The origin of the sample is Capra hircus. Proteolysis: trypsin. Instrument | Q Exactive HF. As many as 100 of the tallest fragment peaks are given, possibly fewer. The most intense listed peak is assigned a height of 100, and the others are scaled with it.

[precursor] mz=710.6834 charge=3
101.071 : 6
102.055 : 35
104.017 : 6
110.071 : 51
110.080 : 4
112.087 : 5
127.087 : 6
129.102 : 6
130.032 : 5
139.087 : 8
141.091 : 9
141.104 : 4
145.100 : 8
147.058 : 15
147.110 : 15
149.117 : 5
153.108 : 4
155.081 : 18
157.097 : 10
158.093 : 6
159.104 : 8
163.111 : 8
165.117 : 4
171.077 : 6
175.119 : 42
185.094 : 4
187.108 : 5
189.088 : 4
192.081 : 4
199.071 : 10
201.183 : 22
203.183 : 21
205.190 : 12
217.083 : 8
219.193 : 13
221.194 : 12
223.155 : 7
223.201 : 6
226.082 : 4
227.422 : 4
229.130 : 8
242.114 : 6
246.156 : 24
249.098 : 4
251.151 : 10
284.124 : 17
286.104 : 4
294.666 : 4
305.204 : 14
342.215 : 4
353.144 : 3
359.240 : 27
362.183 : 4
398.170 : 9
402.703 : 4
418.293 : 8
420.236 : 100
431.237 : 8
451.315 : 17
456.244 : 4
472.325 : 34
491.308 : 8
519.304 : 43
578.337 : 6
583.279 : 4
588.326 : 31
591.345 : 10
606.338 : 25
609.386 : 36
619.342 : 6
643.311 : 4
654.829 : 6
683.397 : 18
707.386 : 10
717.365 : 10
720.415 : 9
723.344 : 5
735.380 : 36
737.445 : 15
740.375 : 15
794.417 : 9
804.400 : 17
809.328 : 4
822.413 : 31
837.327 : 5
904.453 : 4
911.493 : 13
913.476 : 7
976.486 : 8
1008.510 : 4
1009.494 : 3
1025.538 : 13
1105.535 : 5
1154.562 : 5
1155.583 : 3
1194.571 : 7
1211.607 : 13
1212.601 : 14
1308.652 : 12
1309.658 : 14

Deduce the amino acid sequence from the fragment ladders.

The precursor at m/z 710.6834 with charge 3+ has a neutral mass of 2129.028 Da.

The y series is read from the C-terminus and starts from water plus a proton (19.018):
y1 175.119: +156.101 = R
y2 246.156: +71.037 = A
y3 359.240: +113.084 = L/I
y4 472.325: +113.085 = L/I
y5 609.386: +137.061 = H
y6 737.445: +128.059 = Q
y? 911.493: +174.048 = perhaps S + S
y? 1025.538: +114.045 = N
y? 1154.562: +129.024 = E
y? 1308.652: +154.090 = a gap (could be G + P, in either order)
Last y ion to MH+: 821.38 = a gap that this step does not resolve

We read the b series from the N-terminus, starting from a proton (1.007):
b1 420.236: +419.229 = D with the terminal +304.21
b2 519.304: +99.068 = V
b3 606.338: +87.034 = S
b4 735.380: +129.042 = E
b5 822.413: +87.033 = S
b7 976.486: +154.073 = a gap (could be G + P, in either order)
b8 1105.535: +129.049 = E

The steps fix (itraq8)-DVSES<gap 154.073>EN<gap 174.048>QHLLAR, where a mass stands for residues that they leave open. Leu and Ile weigh the same, so both are written L.

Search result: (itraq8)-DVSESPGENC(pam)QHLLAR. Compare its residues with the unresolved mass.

- PG: calculated 154.074, observed 154.073
- C(pam): calculated 174.046, observed 174.048
The whole peptide comes to 2129.048 Da, against 2129.028 measured.

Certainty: 90%
Explained peaks: 101.071 Imm-Q; 102.055 Imm-E; 110.071 Imm-H; 112.087 Imm-R-NH3; 127.087 internal PG-CO; 155.081 internal PG; 157.097 internal SP-CO; 158.093 y1-NH3; 175.119 y1; 185.094 internal SP; 187.108 internal VS; 189.088 internal SE-CO; 199.071 internal SE-H2O; 217.083 internal SE; 223.155 internal HL-CO; 229.130 y2-NH3; 242.114 internal SPG; 246.156 y2; 251.151 internal HL; 284.124 internal PGE; 342.215 y3-NH3; 359.240 y3; 398.170 internal PGEN; 420.236 b1; 456.244 y7++; 472.325 y4; 491.308 a2; 519.304 b2; 578.337 a3; 588.326 b3-H2O; 606.338 b3; 609.386 y5; 654.829 y11++; 707.386 a4; 717.365 b4-H2O; 720.415 y6-NH3; 735.380 b4; 737.445 y6; 794.417 a5; 804.400 b5-H2O; 822.413 b5; 911.493 y7; 976.486 b7; 1008.510 y8-NH3; 1025.538 y8; 1105.535 b8; 1154.562 y9; 1194.571 y10-NH3; 1211.607 y10; 1212.601 y10 M+1; 1308.652 y11; 1309.658 y11 M+1